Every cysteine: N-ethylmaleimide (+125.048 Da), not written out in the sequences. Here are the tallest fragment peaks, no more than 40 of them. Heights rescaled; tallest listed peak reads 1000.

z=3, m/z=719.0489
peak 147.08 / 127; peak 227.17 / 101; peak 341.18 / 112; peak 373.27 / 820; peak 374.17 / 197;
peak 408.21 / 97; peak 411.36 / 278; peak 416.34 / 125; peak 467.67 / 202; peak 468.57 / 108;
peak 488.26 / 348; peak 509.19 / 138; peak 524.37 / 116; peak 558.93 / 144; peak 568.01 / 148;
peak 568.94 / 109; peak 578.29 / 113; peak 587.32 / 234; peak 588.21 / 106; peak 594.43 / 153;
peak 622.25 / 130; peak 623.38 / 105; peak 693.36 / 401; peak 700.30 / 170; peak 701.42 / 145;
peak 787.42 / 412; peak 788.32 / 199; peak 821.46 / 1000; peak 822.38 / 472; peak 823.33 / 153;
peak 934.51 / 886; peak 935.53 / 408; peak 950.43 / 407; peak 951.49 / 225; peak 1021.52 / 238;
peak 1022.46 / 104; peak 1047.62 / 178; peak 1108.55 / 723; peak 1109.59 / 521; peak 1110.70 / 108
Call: unknown

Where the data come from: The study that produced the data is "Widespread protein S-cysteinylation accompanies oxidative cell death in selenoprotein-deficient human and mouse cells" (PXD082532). Organisms in this study: Homo sapiens and Mus musculus. Recorded for this sample: extract: in-gel tryptic digest. The proteins had been digested by trypsin. Fragmentation by HCD; spectra measured on Orbitrap Fusion Lumos. Fragment m/z values are accurate only to about 0.5.